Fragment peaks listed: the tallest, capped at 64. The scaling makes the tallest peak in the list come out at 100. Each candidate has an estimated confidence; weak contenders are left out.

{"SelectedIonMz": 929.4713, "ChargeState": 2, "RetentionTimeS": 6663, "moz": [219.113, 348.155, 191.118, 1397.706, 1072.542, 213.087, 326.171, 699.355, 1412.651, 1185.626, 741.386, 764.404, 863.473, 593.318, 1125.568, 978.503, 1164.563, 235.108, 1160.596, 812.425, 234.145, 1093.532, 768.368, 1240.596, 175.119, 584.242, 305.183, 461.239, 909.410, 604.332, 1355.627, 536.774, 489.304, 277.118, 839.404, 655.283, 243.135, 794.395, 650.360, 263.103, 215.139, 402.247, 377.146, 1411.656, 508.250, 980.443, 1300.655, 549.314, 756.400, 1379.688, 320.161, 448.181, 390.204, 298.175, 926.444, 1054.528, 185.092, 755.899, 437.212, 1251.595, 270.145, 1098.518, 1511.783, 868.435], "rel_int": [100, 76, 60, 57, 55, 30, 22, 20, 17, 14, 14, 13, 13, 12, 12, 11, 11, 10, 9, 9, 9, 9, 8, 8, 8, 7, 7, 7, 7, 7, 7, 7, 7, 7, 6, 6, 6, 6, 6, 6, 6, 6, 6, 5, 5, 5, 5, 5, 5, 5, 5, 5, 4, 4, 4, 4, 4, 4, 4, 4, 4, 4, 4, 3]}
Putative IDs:
1. AFELPDLPYAHDALASK (0.99)
Share of listed intensity explained: 73%; From protein: Superoxide dismutase (sodB, Q5LQZ2); Protein's organism: Ruegeria pomeroyi; Order not fixed by the main ion series: A1-F2, P8-Y9, A13-L14, S16-K17
Fragment matches: 185.092 -> internal PD-CO, 191.118 -> a2, 213.087 -> internal PD, 215.139 -> internal EL-CO, 219.113 -> b2, 234.145 -> y2, 235.108 -> internal YA, 243.135 -> internal EL, 277.118 -> internal FE, 305.183 -> y3, 320.161 -> a3, 326.171 -> internal LPD, 348.155 -> b3, 390.204 -> internal FEL, 437.212 -> internal HDAL, 461.239 -> b4, 489.304 -> y5, 536.774 -> y10 2+, 584.242 -> internal PYAHD, 593.318 -> y11 2+, 604.332 -> y6, 655.283 -> internal PYAHDA, 699.355 -> y13 2+, 741.386 -> y7, 755.899 -> y14 2+, 756.400 -> y14 2+ isotope, 812.425 -> y8, 1054.528 -> y10-H2O, 1072.542 -> y10, 1185.626 -> y11, 1300.655 -> y12, 1379.688 -> y13-H2O, 1397.706 -> y13

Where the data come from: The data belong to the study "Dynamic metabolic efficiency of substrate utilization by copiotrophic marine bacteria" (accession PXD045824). Species in the dataset: Alteromonas macleodii and Ruegeria pomeroyi DSS-3. Sample conditions: strain: DSS-3; material: cells; medium: acetate. Digestion enzyme: trypsin. These spectra were measured on Orbitrap Fusion.